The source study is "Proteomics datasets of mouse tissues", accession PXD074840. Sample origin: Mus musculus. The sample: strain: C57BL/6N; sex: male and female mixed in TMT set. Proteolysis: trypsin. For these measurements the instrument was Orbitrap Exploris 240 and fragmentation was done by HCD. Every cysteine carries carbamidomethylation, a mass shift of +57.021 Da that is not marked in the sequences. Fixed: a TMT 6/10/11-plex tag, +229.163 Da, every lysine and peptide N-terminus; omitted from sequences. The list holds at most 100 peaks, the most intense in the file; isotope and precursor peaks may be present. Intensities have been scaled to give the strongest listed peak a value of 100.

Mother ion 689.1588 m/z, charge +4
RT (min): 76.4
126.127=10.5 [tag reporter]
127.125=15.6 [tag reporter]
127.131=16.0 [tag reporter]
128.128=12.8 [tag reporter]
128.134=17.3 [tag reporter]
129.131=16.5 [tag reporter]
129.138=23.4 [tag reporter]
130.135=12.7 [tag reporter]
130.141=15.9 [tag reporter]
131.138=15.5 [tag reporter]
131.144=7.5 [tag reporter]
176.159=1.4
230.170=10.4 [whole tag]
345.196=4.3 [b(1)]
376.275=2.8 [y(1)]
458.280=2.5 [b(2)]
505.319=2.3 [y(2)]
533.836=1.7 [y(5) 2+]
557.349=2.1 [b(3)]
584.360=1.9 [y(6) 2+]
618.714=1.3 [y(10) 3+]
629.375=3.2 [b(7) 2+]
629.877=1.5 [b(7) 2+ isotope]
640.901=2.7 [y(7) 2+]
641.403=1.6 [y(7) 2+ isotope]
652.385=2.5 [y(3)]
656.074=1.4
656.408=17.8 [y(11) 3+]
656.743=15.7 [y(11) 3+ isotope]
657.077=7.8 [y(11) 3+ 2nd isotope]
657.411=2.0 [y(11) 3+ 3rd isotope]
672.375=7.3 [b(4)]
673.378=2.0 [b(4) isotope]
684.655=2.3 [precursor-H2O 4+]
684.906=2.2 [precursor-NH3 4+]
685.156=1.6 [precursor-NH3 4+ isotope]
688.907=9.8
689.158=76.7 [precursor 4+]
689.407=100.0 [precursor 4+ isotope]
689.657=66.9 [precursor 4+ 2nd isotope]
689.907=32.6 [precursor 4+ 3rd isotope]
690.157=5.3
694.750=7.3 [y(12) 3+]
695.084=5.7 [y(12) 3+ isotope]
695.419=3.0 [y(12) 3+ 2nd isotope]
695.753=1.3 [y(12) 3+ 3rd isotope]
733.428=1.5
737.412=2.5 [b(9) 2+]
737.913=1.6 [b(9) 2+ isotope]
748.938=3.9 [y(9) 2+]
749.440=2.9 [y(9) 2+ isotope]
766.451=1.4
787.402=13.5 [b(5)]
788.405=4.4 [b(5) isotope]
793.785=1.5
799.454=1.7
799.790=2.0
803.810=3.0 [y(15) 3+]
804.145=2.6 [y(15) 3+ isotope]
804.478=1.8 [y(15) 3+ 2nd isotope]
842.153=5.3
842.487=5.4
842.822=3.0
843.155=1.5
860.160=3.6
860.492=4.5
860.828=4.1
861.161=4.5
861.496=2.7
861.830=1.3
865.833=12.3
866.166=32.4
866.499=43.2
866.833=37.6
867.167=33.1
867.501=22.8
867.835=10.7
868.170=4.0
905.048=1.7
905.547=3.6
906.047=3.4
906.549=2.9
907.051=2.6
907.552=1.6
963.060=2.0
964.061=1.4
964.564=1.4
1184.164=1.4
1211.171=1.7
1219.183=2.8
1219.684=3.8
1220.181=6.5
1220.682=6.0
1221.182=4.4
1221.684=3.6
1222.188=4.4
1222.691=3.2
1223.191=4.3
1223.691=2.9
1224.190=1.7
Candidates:
  DLVDDLKSELTGKFEK | 99%
Explained intensity: 65%; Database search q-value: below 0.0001; Taxon: Mus musculus; Order not shown by the fragments: S8-E9, G12-K13